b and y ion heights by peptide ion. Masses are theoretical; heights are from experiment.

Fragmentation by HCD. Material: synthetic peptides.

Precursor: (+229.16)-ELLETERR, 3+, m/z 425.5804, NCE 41
166.114 240 y2++
175.119 929 y1
230.635 30 y3++
281.159 150 y4++
331.220 260 y2
345.680 10 y5++
359.213 999 b1
402.222 50 y6++
458.764 80 y7++
460.263 20 y3
472.297 729 b2
550.811 10 b7++
561.310 70 y4
585.381 210 b3
690.353 30 y5
714.424 90 b4
803.437 30 y6
815.471 10 b5

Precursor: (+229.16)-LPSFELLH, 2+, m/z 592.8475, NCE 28
156.077 879 y1
269.161 170 y2
343.254 110 b1
382.245 40 y3
674.407 50 b4
803.450 380 b5
842.441 90 y7
916.534 629 b6
1029.618 999 b7

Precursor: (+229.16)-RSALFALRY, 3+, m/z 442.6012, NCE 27
182.081 190 y1
193.639 190 b1++
237.155 190 b2++
272.674 140 b3++
329.216 110 b4++
335.190 90 y5++
338.182 70 y2
402.750 230 b5++
438.269 769 b6++
451.266 290 y3
494.811 440 b7++
522.303 829 y4
657.424 60 b4
669.372 999 y5
782.456 220 y6
853.493 220 y7
875.530 110 b6
940.525 120 y8

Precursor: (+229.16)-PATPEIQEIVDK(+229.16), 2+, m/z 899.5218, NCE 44
327.223 50 b1
376.276 999 y1
398.260 909 b2
491.303 260 y2
499.308 659 b3
590.371 190 y3
703.455 140 y4
725.403 330 b5
832.498 70 y5
838.487 110 b6
960.556 60 y6
966.546 80 b7
1073.640 40 y7
1095.588 120 b8
1208.672 30 b9
1299.736 80 y9
1422.768 20 b11

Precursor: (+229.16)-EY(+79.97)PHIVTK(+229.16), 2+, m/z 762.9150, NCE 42
359.213 999 b1
376.276 509 y1
413.771 70 y5++
418.681 120 b4++
462.297 30 y6++
475.223 10 b5++
477.323 629 y2
576.392 699 y3
583.812 20 y7++
602.242 539 b2
689.476 320 y4
699.295 60 b3
826.535 110 y5
836.354 350 b4
923.588 240 y6
949.438 110 b5
1048.507 60 b6
1166.617 20 y7

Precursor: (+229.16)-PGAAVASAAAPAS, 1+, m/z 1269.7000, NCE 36
274.140 80 y3
345.177 20 y4
384.244 170 b2
455.282 519 b3
526.319 999 b4
625.387 739 b5
696.424 529 b6
783.456 569 b7
854.493 509 b8
925.530 669 b9
996.568 250 b10